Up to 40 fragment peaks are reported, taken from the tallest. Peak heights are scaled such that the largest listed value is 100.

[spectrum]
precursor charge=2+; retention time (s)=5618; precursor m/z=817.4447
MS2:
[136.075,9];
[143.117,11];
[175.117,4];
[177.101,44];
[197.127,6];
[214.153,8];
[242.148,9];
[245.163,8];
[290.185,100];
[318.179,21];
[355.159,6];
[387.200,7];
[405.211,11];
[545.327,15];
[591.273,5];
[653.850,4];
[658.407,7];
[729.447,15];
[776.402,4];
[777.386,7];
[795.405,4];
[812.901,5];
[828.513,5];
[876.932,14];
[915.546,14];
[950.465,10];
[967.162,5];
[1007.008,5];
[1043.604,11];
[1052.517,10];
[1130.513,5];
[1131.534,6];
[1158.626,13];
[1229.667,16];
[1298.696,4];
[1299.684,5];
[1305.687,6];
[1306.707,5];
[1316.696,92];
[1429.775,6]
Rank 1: (+57.02)-FISADQSVALGELVK
ID confidence: 80%
Next best: none close
Precursor neutral mass: 1632.875 Da
Fragment assignments:
177.101 → a1
242.148 → int ALG
290.185 → a2
318.179 → b2
387.200 → b3-H2O
405.211 → b3
545.327 → y5
591.273 → b5
658.407 → y6
729.447 → y7
828.513 → y8
915.546 → y9
1043.604 → y10
1158.626 → y11
1229.667 → y12
1298.696 → y13-H2O
1316.696 → y13
1429.775 → y14

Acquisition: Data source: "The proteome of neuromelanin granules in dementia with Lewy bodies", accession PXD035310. Sample source (organism): Homo sapiens. The protein sample was treated with trypsin for digestion. Run on Orbitrap Fusion Lumos, fragmented with HCD.